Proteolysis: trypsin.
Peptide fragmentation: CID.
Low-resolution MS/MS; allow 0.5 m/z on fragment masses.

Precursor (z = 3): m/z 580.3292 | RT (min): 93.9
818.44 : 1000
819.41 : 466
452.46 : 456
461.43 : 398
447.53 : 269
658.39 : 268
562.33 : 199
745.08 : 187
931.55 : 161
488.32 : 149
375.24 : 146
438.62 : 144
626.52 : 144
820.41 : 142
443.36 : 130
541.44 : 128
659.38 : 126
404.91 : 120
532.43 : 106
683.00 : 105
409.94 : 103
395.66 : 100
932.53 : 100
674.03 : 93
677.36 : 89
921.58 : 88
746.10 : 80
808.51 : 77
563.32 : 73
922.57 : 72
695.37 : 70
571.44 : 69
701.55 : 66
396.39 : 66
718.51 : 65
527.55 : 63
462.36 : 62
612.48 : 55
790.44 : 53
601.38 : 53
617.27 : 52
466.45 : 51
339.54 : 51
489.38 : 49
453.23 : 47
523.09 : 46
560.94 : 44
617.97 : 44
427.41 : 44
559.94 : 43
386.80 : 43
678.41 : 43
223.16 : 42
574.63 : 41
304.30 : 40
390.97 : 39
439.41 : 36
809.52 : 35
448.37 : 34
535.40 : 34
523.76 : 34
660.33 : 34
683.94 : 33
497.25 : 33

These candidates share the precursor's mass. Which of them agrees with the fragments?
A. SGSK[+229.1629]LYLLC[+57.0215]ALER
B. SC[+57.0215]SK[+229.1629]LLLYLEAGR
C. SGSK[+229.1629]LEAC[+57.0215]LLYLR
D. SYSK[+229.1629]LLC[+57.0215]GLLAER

Option D, SYSK[+229.1629]LLC[+57.0215]GLLAER.

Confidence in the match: high
Explained peaks: 304.30 [y2], 375.24 [y3], 488.32 [y4], 601.38 [y5], 658.39 [y6], 818.44 [y7], 409.94 [y7++], 931.55 [y8], 466.45 [y8++], 701.55 [y10++], 745.08 [y11++], 695.37 [b4], 808.51 [b5], 404.91 [b5++], 921.58 [b6], 461.43 [b6++], 541.44 [b7++], 626.52 [b9++], 683.00 [b10++], 718.51 [b11++], 677.36 [b4-H2O], 452.46 [b6-H2O++], 532.43 [b7-H2O++], 674.03 [b10-H2O++], 223.16 [a2], 489.38 [y4 isotope], 659.38 [y6 isotope], 809.52 [b5 isotope], 819.41 [y7 isotope], 932.53 [y8 isotope]